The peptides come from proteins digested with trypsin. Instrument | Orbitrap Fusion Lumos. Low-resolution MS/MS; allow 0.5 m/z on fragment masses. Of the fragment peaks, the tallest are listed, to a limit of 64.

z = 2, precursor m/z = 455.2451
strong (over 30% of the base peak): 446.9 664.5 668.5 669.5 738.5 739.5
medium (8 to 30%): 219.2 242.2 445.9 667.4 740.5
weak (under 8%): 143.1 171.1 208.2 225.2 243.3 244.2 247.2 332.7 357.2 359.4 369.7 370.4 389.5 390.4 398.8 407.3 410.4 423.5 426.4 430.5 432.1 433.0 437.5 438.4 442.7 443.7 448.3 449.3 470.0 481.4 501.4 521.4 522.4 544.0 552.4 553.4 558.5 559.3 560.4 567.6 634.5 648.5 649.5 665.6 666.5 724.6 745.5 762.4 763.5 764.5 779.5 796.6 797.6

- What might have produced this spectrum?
  LQFNYPK, 99%

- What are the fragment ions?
  521.4 y(4), 668.5 y(5), 796.6 y(6), 242.2 b(2), 666.5 b(5), 763.5 b(6), 779.5 y(6)-17, 225.2 b(2)-17, 522.4 y(4) iso1, 669.5 y(5) iso1, 764.5 b(6) iso1, 797.6 y(6) iso1